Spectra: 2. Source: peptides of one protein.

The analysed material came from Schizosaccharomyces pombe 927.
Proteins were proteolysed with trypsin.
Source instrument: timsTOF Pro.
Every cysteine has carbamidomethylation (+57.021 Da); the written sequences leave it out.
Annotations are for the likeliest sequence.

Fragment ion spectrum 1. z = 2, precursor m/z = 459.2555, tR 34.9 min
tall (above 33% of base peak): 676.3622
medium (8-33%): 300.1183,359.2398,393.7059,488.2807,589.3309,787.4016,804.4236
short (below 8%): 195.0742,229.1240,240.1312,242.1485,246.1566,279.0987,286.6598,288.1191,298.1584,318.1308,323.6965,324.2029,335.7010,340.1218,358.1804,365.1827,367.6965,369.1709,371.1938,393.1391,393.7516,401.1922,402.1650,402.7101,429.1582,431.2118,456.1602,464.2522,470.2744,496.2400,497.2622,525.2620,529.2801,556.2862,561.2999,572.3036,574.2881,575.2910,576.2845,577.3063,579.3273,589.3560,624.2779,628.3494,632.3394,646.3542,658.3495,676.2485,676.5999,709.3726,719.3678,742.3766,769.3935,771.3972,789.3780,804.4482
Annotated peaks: 246.1566 = y2 +AR; 359.2398 = y3 +L; 488.2807 = y4 +E; 589.3309 = y5 +T; 676.3622 = y6 +S; 804.4236 = y7 +Q; 402.7101 = y7 2+; 242.1485 = b2 +LQ; 470.2744 = y4-H2O; 572.3036 = y5-NH3; 286.6598 = y5-NH3 2+; 658.3495 = y6-H2O; 787.4016 = y7-NH3; 393.7059 = y7-H2O 2+; 300.1183 = internal STE-H2O; 318.1308 = internal STE; 431.2118 = internal STEL
Sequence: LQSTELAR
Reliability: 99%
Alternative assignments: none found

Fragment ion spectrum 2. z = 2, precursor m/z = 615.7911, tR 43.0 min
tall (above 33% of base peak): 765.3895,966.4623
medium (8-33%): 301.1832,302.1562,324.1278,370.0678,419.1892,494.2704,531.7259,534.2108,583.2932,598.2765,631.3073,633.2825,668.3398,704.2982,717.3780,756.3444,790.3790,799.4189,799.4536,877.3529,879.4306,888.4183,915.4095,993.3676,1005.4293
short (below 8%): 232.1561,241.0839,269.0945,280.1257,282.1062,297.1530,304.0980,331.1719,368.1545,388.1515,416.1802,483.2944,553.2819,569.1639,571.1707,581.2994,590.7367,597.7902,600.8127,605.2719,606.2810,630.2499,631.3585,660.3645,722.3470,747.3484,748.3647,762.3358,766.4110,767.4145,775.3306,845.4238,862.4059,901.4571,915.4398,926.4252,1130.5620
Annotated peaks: 494.2704 = y4; 581.2994 = y5 +S; 668.3398 = y6 +S; 765.3895 = y7 +P; 879.4306 = y8 +N; 966.4623 = y9 +S; 748.3647 = y7-NH3; 862.4059 = y8-NH3
Sequence: TYSNPSSFATR
Reliability: 99%
Alternative assignments: none found
Probably co-isolated: NLQDEVDDER (2+), giving 419.1892 = y3; 534.2108 = y4; 633.2825 = y5; 877.3529 = y7

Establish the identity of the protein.
Protein cwh43 (cwh43, Q9HDZ2).

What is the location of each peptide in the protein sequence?
TYSNPSSFATR (229-239), LQSTELAR (838-845).

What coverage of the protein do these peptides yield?
19 of 971 residues; coverage 2%.